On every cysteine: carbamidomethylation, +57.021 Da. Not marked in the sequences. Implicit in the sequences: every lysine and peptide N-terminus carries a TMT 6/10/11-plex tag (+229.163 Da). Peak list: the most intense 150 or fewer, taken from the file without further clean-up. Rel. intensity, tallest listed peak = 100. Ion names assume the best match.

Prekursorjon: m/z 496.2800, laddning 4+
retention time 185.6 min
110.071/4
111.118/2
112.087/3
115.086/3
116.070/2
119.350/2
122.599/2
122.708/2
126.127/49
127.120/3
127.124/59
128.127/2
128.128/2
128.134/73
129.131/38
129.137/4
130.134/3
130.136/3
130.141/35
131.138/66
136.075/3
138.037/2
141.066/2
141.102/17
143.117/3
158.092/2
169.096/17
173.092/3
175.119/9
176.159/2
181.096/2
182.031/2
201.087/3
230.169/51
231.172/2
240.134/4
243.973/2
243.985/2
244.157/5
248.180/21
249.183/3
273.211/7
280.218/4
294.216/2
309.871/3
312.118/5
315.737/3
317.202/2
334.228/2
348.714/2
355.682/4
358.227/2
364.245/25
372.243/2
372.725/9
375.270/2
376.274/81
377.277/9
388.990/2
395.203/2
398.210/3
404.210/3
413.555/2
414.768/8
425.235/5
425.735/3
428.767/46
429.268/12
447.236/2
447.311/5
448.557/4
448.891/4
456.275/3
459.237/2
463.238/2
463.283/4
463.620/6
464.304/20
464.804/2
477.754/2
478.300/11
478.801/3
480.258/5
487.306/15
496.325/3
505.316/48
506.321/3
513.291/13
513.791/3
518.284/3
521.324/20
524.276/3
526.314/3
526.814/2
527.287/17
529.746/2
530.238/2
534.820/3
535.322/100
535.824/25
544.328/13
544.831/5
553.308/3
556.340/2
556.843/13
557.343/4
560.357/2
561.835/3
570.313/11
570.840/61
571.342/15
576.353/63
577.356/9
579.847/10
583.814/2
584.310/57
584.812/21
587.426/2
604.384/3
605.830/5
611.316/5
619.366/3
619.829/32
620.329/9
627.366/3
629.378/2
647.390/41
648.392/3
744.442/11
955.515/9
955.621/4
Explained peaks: 376.274 -> y1, 505.316 -> y2, 576.353 -> y3, 647.390 -> y4, 744.442 -> y5, 372.725 -> y5^2, 587.426 -> b1, 294.216 -> b1^2, 477.754 -> b4^2, 527.287 -> b5^2, 584.310 -> b6^2, 619.829 -> b7^2, 487.306 -> y2-H2O, 244.157 -> y2-H2O^2, 629.378 -> y4-H2O, 570.313 -> y9-H2O^2, 364.245 -> b3-H3PO4^2, 428.767 -> b4-H3PO4^2, 478.300 -> b5-H3PO4^2, 518.284 -> b5-H2O^2, 535.322 -> b6-H3PO4^2, 570.840 -> b7-H3PO4^2, 611.316 -> b7-NH3^2, 619.366 -> b8-H3PO4^2, 141.102 -> internal-AP-CO, 169.096 -> internal-AP, 173.092 -> internal-AE-CO, 201.087 -> internal-AE, 240.134 -> internal-APA, 230.169 -> cleaved tag, 126.127 -> reporter ion, 127.120 -> reporter ion, 127.124 -> reporter ion, 128.127 -> reporter ion, 128.128 -> reporter ion, 128.134 -> reporter ion, 129.131 -> reporter ion, 129.137 -> reporter ion, 130.134 -> reporter ion, 130.136 -> reporter ion, 130.141 -> reporter ion, 131.138 -> reporter ion, 231.172 -> cleaved tag 13C, 377.277 -> y1 13C, 429.268 -> b4-H3PO4^2 13C, 478.801 -> b5-H3PO4^2 13C, 506.321 -> y2 13C, 535.824 -> b6-H3PO4^2 13C, 571.342 -> b7-H3PO4^2 13C, 577.356 -> y3 13C, 584.812 -> b6^2 13C, 620.329 -> b7^2 13C, 648.392 -> y4 13C
Proposed peptide: KAS[Phospho]EVNAPAAEK
Confidence: 99%
PTMs: phosphorylation on S3
Formula: C75[13C]12H148N18[15N]3O28P
Cleavages seen: 9 of 11
Protein match: Uncharacterized protein (CHLRE_15g639100v5, A0A2K3CWR1)
Organism: Chlamydomonas reinhardtii
Precursor neutral mass: 1981.091 Da

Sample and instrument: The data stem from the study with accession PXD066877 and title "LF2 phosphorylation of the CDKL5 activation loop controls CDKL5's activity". In terms of species, the sample is from Chlamydomonas reinhardtii. Conditions of this sample: method: TMT 6-plex, Q Exactive Plus. The peptides result from digestion with trypsin. Fragmentation method: HCD.